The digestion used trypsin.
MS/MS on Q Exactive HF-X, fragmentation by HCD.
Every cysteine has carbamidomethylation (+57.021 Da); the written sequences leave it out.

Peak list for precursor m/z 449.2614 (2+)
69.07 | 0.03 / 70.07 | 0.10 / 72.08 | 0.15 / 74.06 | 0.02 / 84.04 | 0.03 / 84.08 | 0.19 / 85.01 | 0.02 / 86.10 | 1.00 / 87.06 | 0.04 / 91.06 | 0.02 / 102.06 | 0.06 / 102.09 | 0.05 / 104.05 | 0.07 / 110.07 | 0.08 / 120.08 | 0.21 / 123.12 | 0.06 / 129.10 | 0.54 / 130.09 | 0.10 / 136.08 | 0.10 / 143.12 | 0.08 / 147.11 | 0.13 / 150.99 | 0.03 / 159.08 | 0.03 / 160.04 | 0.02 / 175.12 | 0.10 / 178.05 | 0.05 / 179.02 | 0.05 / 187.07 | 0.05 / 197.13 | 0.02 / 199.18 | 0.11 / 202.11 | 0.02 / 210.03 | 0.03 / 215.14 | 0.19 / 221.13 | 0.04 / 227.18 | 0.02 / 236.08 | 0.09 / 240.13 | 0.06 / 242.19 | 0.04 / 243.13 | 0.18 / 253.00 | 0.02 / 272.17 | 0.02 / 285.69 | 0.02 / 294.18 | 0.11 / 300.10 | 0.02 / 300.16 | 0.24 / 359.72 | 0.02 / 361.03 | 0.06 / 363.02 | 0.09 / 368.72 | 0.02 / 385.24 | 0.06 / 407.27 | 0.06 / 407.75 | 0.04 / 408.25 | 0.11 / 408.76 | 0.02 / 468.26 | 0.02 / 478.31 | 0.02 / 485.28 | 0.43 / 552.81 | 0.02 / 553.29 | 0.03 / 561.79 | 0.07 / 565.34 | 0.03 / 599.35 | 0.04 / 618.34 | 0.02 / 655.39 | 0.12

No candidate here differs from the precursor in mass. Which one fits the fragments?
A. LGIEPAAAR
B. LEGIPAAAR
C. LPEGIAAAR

B

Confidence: fairly confident
Peak assignments: 86.10 -> L/I immonium, 485.28 -> y5, 300.16 -> b3, 215.14 -> a2, 243.13 -> b2, 655.39 -> y7, 175.12 -> y1, 70.07 -> P immonium, 102.06 -> E immonium, 240.13 -> internal-PAA, 187.07 -> internal-EG, 84.04 -> E-18 immonium, 159.08 -> internal-EG-28, 468.26 -> y5-17